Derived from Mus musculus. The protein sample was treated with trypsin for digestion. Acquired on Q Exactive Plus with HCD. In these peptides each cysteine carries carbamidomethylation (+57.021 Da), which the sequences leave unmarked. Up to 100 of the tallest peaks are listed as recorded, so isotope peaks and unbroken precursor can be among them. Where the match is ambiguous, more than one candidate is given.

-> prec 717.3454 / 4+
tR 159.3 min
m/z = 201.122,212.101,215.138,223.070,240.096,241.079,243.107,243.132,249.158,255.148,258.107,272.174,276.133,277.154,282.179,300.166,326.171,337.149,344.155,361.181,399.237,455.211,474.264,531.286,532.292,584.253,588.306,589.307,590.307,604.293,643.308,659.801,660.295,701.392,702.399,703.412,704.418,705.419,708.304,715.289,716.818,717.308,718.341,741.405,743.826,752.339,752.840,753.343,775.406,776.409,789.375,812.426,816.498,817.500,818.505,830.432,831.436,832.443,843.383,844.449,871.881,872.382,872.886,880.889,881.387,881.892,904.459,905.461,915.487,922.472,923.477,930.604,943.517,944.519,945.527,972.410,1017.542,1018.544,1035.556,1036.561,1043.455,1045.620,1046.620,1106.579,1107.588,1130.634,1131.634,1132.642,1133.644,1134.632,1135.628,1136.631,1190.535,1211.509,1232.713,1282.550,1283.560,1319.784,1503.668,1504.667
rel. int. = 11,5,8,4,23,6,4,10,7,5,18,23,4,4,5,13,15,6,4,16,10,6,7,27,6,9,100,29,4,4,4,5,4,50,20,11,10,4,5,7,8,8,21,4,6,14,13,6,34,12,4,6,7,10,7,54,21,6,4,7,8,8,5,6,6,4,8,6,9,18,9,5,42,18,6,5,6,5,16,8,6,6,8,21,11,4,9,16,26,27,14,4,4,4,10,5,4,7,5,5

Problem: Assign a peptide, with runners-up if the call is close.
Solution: EQPLDEEMKEAFQNAYLELGGLGER - 0.99

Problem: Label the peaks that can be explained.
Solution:
215.14,internal-LE-CO
240.10,b2-H2O
241.08,b2-NH3
243.11,internal-QN
243.13,internal-LE
249.16,internal-YL-CO
258.11,b2
276.13,internal-FQ
277.15,internal-YL
326.17,internal-PLD
337.15,b3-H2O
344.16,y3-NH3
361.18,y3
455.21,internal-PLDE
474.26,y4
531.29,y5
532.29,y5+i
584.25,internal-PLDEE
588.31,y6
589.31,y6+i
590.31,y6+2i
701.39,y7
702.40,y7+i
715.29,internal-PLDEEM
812.43,y8-H2O
830.43,y8
831.44,y8+i
832.44,y8+2i
871.88,b15-H2O²⁺
872.38,b15-H2O²⁺+i
872.89,b15-H2O²⁺+2i
880.89,b15²⁺
881.39,b15²⁺+i
881.89,b15²⁺+2i
943.52,y9
944.52,y9+i
945.53,y9+2i
1106.58,y10
1107.59,y10+i
1211.51,b10-H2O
1282.55,b11-H2O
1283.56,b11-H2O+i

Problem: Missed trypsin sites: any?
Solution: Yes: after K9 (1 in all).

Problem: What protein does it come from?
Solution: Sodium/potassium-transporting ATPase subunit alpha-3 (Atp1a3, Q6PIC6), residues 517 to 541.

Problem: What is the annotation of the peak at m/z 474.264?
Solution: The peak at m/z 474.264 is assigned to y4, which represents the last 4 residues (LGER), charge 1+.

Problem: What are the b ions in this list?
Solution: b2 and b15.